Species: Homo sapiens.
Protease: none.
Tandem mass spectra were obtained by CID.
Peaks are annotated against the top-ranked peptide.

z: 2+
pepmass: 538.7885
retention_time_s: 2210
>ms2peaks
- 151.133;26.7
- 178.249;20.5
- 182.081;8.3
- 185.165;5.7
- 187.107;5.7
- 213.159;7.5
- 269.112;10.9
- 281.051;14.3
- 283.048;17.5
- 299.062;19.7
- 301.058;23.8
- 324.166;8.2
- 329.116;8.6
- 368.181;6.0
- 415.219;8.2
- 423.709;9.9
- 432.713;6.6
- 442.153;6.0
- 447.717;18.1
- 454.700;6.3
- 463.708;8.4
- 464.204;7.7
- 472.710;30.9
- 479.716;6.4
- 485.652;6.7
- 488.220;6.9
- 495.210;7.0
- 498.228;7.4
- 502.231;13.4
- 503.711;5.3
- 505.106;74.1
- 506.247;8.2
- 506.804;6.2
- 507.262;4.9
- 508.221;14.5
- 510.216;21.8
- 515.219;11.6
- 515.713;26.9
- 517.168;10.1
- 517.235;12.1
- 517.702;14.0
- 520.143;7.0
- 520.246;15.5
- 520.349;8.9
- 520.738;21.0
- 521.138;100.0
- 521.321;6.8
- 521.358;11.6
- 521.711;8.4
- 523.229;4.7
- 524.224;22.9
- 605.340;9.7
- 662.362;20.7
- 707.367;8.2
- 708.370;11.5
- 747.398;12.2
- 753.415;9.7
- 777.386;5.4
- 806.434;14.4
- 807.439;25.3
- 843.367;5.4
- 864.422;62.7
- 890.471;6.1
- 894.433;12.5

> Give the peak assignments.
187.107 = y2 | 324.166 = y3 | 605.340 = y6 | 662.362 = y7 | 777.386 = y8 | 864.422 = y9 | 432.713 = y9++ | 213.159 = b2 | 415.219 = b4 | 753.415 = b8 | 890.471 = b9 | 423.709 = y9-H2O++ | 185.165 = a2

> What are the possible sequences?
VLSDGPALHPA (firm)

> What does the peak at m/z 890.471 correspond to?
Ion: b9. m/z: 890.471. Corresponds to the first 9 residues (VLSDGPALH), charge 1+.

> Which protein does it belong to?
Cytoplasmic protein NCK2 (NCK2, O43639), residues 254 to 264.

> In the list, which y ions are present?
y2, y3, y6, y7, y8 and y9.

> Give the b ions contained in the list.
b2, b4, b8 and b9.